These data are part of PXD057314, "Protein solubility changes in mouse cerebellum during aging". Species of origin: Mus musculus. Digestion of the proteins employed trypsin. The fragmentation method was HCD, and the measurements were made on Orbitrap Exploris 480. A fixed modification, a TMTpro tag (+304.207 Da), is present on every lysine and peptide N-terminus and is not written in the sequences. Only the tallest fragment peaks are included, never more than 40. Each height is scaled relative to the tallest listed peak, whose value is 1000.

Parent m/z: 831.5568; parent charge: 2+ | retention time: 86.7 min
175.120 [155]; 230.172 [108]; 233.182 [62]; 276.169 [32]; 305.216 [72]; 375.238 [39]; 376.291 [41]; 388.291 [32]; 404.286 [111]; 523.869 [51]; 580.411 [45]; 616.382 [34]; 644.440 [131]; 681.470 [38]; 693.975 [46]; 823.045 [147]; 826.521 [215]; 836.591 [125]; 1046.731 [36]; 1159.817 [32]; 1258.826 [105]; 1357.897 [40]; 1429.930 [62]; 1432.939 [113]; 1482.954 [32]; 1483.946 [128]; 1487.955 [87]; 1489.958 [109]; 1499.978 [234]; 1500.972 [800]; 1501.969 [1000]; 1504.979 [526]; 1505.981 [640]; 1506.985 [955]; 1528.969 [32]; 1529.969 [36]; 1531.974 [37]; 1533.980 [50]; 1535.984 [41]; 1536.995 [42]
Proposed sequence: VKPLLQVTR, very strong, 99%
Modifications: only the fixed ones | Chemical formula: C64[13C]14H138N16[15N]4O18 | Theoretical neutral mass: 1661.0849 Da | Share of listed intensity explained: 21% | Bonds covered: 7 of 8 | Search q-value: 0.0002
Annotated peaks:
ion	m/z
y7	826.521
y1	175.120
precursor-17(2+)	823.045
b6(2+)	644.440
b2	836.591
b1	404.286
y8	1258.826
intact tag	305.216
b4(2+)	523.869
b7(2+)	693.975
b5(2+)	580.411
a1	376.291
y3	375.238
b4	1046.731
y5	616.382
b5	1159.817
y2	276.169